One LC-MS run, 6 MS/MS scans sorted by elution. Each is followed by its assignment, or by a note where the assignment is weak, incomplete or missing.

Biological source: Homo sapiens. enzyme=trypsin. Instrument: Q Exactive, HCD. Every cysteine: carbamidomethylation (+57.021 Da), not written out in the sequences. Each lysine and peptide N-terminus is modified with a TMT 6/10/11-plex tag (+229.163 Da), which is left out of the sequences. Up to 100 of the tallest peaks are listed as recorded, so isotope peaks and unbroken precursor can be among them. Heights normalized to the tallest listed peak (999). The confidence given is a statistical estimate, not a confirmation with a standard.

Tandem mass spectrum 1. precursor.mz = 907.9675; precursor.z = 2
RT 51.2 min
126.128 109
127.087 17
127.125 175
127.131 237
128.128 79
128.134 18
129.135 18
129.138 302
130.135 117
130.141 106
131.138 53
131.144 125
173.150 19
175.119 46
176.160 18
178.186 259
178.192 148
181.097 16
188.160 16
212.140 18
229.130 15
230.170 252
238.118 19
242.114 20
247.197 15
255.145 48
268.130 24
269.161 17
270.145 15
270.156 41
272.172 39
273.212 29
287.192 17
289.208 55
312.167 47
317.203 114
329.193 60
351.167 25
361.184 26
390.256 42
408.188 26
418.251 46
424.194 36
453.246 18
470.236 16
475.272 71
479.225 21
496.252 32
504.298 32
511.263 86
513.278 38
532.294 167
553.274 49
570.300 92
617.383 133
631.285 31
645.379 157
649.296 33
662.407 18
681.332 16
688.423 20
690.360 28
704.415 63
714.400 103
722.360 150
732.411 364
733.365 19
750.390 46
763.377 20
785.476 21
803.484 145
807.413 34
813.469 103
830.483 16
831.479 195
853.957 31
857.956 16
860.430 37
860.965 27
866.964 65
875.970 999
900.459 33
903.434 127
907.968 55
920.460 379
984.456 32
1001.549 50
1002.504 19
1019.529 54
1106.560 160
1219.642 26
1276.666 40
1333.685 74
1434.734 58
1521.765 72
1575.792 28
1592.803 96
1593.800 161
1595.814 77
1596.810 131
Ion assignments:
mz,ion
175.12,y(1)
272.17,y(2)
329.19,y(3)
513.28,y(5)
570.30,y(6)
984.46,y(10)
317.20,b(1)
418.25,b(2)
475.27,b(3)
532.29,b(4)
645.38,b(5)
732.41,b(6)
831.48,b(7)
1001.55,b(9)
255.15,y(2)-NH3
312.17,y(3)-NH3
496.25,y(5)-NH3
553.27,y(6)-NH3
750.39,y(8)-CH4SO
807.41,y(9)-CH4SO
920.46,y(10)-CH4SO
1019.53,y(11)-CH4SO
1106.56,y(12)-CH4SO
1219.64,y(13)-CH4SO
1276.67,y(14)-CH4SO
1333.69,y(15)-CH4SO
1434.73,y(16)-CH4SO
714.40,b(6)-H2O
813.47,b(7)-H2O
289.21,a(1)
390.26,a(2)
504.30,a(4)
617.38,a(5)
704.42,a(6)
803.48,a(7)
875.97,precursor-CH4SO²⁺
907.97,precursor²⁺
242.11,GPS internal
268.13,P[Oxidation]GP internal
270.15,VP[Oxidation]G internal
230.17,intact tag
126.13,reporter
127.13,reporter
127.13,reporter
128.13,reporter
128.13,reporter
129.14,reporter
129.14,reporter
130.14,reporter
130.14,reporter
131.14,reporter
131.14,reporter
Candidate: STGGISVP[Oxidation]GPM[Oxidation]GPSGPR (about even) / STGGISVP[Oxidation]GP[Oxidation]MGPSGPR (less likely)
These differ only in where the modification sits.

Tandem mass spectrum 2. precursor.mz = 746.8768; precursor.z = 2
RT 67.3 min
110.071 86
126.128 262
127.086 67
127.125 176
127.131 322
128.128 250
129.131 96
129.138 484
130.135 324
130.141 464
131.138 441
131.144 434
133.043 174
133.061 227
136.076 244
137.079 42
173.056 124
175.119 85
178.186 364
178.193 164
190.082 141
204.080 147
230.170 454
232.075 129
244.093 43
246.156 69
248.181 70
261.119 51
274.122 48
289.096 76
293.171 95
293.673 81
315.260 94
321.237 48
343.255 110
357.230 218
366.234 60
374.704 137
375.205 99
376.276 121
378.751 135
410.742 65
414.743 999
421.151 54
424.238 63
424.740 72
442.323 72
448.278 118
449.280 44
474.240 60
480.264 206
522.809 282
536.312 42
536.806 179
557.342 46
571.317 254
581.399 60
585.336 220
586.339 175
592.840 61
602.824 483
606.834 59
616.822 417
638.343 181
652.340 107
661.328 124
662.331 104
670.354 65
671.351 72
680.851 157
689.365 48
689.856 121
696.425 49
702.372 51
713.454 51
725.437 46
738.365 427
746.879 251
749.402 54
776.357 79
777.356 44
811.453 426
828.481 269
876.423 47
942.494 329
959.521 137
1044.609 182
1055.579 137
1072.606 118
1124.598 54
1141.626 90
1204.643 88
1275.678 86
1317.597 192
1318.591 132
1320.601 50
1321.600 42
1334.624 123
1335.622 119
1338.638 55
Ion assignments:
mz,ion
133.06,y(1)
190.08,y(2)
261.12,y(3)
421.15,y(4)
343.26,b(1)
442.32,b(2)
713.45,b(4)
828.48,b(5)
414.74,b(5)²⁺
959.52,b(6)
480.26,b(6)²⁺
1072.61,b(7)
536.81,b(7)²⁺
616.82,b(8)²⁺
652.34,b(9)²⁺
680.85,b(10)²⁺
173.06,y(2)-NH3
244.09,y(3)-NH3
581.40,b(3)-NH3
696.43,b(4)-NH3
811.45,b(5)-NH3
942.49,b(6)-NH3
1055.58,b(7)-NH3
315.26,a(1)
1044.61,a(7)
738.37,precursor-NH3²⁺
746.88,precursor²⁺
204.08,CA-CO internal
232.08,CA internal
274.12,LC internal
289.10,CAG internal
133.04,immonium C(cam)
230.17,intact tag
126.13,reporter
127.13,reporter
127.13,reporter
128.13,reporter
129.13,reporter
129.14,reporter
130.14,reporter
130.14,reporter
131.14,reporter
131.14,reporter
Candidate: IVRDDMLCAGN (almost certain)
Mass error: +0.9 ppm | Share of listed intensity explained: 61% | Backbone bonds with an ion: 9 of 10 | Cleavage: one end was not made by the enzyme

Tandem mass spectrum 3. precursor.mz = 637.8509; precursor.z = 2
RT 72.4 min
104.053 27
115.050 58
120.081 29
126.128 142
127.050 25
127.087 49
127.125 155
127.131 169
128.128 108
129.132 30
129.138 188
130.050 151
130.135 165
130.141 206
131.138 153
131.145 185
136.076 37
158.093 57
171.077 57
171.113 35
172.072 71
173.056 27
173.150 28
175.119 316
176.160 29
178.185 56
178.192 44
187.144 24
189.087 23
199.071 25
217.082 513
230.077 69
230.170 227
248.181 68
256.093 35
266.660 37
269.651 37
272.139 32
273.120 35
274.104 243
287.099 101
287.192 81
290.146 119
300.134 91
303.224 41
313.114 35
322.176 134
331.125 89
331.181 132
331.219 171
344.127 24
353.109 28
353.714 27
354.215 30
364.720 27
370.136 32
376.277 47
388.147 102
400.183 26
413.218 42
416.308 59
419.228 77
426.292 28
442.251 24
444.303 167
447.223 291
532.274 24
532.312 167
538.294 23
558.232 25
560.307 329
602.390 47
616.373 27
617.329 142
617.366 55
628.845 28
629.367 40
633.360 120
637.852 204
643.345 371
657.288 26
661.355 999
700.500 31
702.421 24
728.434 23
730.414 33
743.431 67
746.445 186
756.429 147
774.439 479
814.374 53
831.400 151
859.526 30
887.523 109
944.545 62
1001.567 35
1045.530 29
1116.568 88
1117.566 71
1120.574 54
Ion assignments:
mz,ion
175.12,y(1)
290.15,y(2)
532.27,y(4)
831.40,y(6)
331.22,b(1)
444.30,b(2)
743.43,b(4)
158.09,y(1)-NH3
272.14,y(2)-H2O
273.12,y(2)-NH3
814.37,y(6)-NH3
426.29,b(2)-H2O
303.22,a(1)
416.31,a(2)
628.85,precursor-H2O²⁺
637.85,precursor²⁺
230.17,intact tag
126.13,reporter
127.13,reporter
127.13,reporter
128.13,reporter
129.13,reporter
129.14,reporter
130.14,reporter
130.14,reporter
131.14,reporter
131.15,reporter
Candidate: TIP[Oxidation]WLEDR (about even) / TIPW[Oxidation]LEDR (less likely)
These differ only in where the modification sits.

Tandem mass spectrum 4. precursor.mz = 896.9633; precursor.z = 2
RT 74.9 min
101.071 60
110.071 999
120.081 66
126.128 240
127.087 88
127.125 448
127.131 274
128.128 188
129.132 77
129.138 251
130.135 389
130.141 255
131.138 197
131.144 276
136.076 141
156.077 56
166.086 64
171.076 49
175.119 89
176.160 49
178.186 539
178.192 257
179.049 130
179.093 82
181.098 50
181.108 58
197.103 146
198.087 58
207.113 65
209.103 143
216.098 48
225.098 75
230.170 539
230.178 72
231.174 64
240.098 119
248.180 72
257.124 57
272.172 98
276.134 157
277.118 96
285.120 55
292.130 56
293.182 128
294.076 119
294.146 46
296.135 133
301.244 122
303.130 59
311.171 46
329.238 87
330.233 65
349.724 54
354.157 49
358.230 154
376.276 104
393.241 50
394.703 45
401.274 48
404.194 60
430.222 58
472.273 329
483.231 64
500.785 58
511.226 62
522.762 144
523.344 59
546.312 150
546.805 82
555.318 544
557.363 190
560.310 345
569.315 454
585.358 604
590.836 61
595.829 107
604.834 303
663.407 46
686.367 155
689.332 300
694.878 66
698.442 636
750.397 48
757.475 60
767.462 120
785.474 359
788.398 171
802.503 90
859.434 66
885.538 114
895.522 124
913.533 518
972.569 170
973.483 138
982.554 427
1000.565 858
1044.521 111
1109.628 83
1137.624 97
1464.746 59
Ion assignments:
mz,ion
166.09,y(1)
294.15,y(2)
358.23,b(1)
472.27,b(2)
585.36,b(3)
698.44,b(4)
785.47,b(5)
913.53,b(6)
1000.57,b(7)
1137.62,b(8)
569.32,b(8)²⁺
604.83,b(9)²⁺
686.37,b(10)²⁺
750.40,b(11)²⁺
276.13,y(2)-H2O
277.12,y(2)-NH3
404.19,y(3)-H2O
767.46,b(5)-H2O
982.55,b(7)-H2O
560.31,b(8)-H2O²⁺
595.83,b(9)-H2O²⁺
330.23,a(1)
557.36,a(3)
757.48,a(5)
885.54,a(6)
972.57,a(7)
1109.63,a(8)
181.11,HA-CO internal
197.10,SH-CO internal
198.09,SQ-H2O internal
209.10,HA internal
216.10,SQ internal
225.10,SH internal
257.12,QQ internal
285.12,SQS-H2O internal
292.13,YQ internal
296.14,SHA internal
303.13,SQS internal
101.07,immonium Q
110.07,immonium H
120.08,immonium F
136.08,immonium Y
230.17,intact tag
126.13,reporter
127.13,reporter
127.13,reporter
128.13,reporter
129.13,reporter
129.14,reporter
130.14,reporter
130.14,reporter
131.14,reporter
131.14,reporter
231.17,intact tag+i
Candidate: QNLLSQSHAYQQF (almost certain)
Mass error: +0.8 ppm | Share of listed intensity explained: 70% | Backbone bonds with an ion: 12 of 12 | Cleavage: one end was not made by the enzyme

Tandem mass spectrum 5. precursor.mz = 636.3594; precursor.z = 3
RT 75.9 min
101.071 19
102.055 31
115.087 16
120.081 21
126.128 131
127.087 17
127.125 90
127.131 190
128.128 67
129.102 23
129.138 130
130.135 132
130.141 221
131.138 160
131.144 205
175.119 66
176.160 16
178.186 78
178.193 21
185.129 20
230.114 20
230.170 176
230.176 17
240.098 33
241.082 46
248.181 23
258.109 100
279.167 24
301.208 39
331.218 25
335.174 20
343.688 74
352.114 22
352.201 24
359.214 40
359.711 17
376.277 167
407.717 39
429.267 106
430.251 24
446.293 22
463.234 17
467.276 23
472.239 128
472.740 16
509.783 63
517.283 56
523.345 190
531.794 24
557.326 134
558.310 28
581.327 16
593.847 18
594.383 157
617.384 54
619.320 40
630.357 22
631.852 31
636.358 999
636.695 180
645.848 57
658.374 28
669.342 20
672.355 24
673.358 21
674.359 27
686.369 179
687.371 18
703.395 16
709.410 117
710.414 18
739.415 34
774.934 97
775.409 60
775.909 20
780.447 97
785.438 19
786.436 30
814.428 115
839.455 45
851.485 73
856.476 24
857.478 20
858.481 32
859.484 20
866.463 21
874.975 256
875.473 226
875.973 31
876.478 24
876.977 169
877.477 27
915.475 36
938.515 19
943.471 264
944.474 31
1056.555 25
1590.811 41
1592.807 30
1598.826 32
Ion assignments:
mz,ion
376.28,y(1)
617.38,y(4)
938.52,y(7)
739.42,y(14)²⁺
774.93,y(15)²⁺
359.21,b(1)
430.25,b(2)
558.31,b(4)
672.36,b(6)
785.44,b(7)
856.48,b(8)
331.22,a(1)
630.36,precursor-H2O³⁺
636.36,precursor³⁺
102.06,immonium E
230.17,intact tag
126.13,reporter
127.13,reporter
127.13,reporter
128.13,reporter
129.14,reporter
130.14,reporter
130.14,reporter
131.14,reporter
131.14,reporter
636.70,precursor³⁺+i
673.36,b(6)+i
857.48,b(8)+i
Candidate: EAGAGGLAIAVEGPSK, carrying a sodium ion in place of a proton (+21.982 Da) at an undetermined site (about even)

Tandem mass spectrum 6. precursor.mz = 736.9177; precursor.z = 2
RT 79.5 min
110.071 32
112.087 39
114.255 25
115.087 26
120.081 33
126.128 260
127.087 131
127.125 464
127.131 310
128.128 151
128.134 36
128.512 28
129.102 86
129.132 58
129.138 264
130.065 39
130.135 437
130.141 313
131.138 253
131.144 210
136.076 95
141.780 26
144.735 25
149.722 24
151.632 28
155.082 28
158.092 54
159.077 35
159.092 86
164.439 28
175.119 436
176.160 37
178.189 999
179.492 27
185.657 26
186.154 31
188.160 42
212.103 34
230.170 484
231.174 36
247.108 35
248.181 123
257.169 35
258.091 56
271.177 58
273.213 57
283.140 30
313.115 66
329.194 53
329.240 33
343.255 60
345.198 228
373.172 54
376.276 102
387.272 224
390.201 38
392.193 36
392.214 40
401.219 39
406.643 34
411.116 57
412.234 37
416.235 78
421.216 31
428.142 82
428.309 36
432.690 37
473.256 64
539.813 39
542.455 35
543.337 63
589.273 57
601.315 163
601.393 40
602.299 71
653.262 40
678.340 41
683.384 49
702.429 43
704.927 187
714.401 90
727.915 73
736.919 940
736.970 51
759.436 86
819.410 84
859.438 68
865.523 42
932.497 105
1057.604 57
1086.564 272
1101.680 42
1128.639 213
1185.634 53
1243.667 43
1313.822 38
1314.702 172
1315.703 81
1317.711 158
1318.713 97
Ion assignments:
mz,ion
175.12,y(1)
387.27,y(3)
759.44,y(7)
1057.60,y(10)
1128.64,y(11)
345.20,b(1)
416.24,b(2)
473.26,b(3)
601.32,b(4)
714.40,b(5)
1086.56,b(9)
1185.63,b(10)
158.09,y(1)-NH3
271.18,y(2)-NH3
727.92,precursor-H2O²⁺
736.92,precursor²⁺
373.17,SGLN[Deamidated] internal
112.09,immonium R-NH3
230.17,intact tag
126.13,reporter
127.13,reporter
127.13,reporter
128.13,reporter
128.13,reporter
129.13,reporter
129.14,reporter
130.14,reporter
130.14,reporter
131.14,reporter
131.14,reporter
231.17,intact tag+i
Candidate: DAGQISGLN[Deamidated]VLR (highly likely)
Mass error: +0.7 ppm | Share of listed intensity explained: 58% | Backbone bonds with an ion: 8 of 11